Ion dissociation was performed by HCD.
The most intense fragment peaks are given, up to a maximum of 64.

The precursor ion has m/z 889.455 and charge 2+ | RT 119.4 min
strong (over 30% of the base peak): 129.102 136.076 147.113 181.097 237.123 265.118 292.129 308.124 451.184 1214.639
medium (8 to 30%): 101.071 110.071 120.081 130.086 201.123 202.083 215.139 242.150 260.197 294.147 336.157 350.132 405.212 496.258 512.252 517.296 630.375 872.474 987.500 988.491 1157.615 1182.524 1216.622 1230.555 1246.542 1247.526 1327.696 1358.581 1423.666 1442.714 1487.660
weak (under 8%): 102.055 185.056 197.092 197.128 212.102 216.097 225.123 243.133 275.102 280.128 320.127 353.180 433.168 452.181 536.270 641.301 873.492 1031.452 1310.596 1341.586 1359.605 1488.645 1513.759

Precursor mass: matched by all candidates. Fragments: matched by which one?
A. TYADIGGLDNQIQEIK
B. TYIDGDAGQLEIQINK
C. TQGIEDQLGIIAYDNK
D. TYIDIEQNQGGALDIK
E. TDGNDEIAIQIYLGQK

A, i.e. TYADIGGLDNQIQEIK. b and y ions matched to peaks: 13 for A, 3 for B, 1 for C, 4 for D and 2 for E.

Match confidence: firm, 99%
Identified fragments:
136.076 → imm. Y
237.123 → a2
1214.639 → y11
265.118 → b2
451.184 → b4
147.113 → y1
129.102 → y1-H2O
1157.615 → y10
336.157 → b3
130.086 → y1-NH3
242.150 → internal QI
215.139 → internal EI-CO
101.071 → imm. Q
987.500 → y8
872.474 → y7
630.375 → y5
1327.696 → y12
260.197 → y2
517.296 → y4
350.132 → internal YAD
433.168 → b4-H2O
225.123 → internal EI-H2O
243.133 → internal EI
102.055 → imm. E
1513.759 → y14